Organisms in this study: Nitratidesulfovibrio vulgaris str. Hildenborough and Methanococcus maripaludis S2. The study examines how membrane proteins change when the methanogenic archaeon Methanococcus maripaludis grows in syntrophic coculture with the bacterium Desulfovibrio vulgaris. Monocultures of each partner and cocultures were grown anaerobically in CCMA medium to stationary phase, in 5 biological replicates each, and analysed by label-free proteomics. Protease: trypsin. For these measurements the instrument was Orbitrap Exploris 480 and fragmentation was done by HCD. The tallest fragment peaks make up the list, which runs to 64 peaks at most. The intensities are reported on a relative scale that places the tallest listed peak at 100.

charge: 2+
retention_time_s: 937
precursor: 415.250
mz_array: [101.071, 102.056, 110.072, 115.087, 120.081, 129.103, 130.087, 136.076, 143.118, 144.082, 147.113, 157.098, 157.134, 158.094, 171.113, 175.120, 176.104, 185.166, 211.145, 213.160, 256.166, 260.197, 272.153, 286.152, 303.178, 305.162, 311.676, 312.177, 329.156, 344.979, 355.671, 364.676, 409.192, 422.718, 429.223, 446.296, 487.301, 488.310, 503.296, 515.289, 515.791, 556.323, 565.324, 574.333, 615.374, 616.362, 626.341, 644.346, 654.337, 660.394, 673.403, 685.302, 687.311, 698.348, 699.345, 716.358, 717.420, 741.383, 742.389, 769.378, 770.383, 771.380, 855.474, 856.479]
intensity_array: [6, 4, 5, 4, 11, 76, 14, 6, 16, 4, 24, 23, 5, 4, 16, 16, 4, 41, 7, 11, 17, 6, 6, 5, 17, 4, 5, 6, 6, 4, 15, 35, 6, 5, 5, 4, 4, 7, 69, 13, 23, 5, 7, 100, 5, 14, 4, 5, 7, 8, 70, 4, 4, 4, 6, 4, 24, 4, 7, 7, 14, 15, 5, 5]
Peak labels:
m/z 175.12: y1
m/z 303.18: y3
m/z 503.30: y5
m/z 574.33: y6
m/z 673.40: y7
m/z 157.10: b2
m/z 256.17: b3
m/z 158.09: y1-NH3
m/z 286.15: y3-NH3
m/z 556.32: y6-H2O
m/z 129.10: a2
m/z 143.12: internal VA-CO
m/z 171.11: internal VA
Possible peptides:
#1 GVVASLGAR, probability 0.99
Calculated monoisotopic mass: 828.4818 Da | Source protein: Alcohol dehydrogenase, iron-containing (DVU_2905, Q727F0) | Residues: 17-25 | Species: Nitratidesulfovibrio vulgaris | Precursor neutral mass: 828.485 Da | Order taken from the database: G1-V2, S5-L6, G7-A8